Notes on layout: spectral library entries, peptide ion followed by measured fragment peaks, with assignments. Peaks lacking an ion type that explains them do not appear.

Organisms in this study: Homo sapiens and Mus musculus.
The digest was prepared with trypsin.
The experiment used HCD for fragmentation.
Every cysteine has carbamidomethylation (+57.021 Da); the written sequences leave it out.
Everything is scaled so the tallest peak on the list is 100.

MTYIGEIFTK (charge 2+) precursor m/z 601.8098
{120.081, 16.0} immonium F
{129.102, 14.0} y1-H2O
{130.086, 6.6} y1-NH3
{136.076, 89.4} immonium Y
{147.113, 16.7} y1
{159.076, 7.6} internal GE-CO
{187.071, 12.9} internal GE
{205.100, 47.7} a2
{215.085, 27.7} b2-H2O
{230.150, 3.8} y2-H2O
{233.095, 33.6} b2
{237.123, 16.1} internal TY-CO
{248.160, 18.1} y2
{249.159, 24.3} internal YI-CO
{265.118, 10.2} internal TY
{277.155, 7.3} internal YI
{300.155, 21.7} internal IGE
{378.148, 32.5} b3-H2O
{395.229, 29.1} y3
{396.160, 9.5} b3
{447.225, 5.8} internal GEIF
{463.219, 6.8} internal YIGE
{508.313, 15.8} y4
{637.356, 5.7} y5
{676.371, 4.0} y6-H2O
{694.377, 100.0} y6
{789.451, 3.6} y7-H2O
{807.460, 62.7} y7
{970.523, 68.9} y8
{1053.564, 3.8} y9-H2O
{1071.571, 33.3} y9
P(correct): 0.99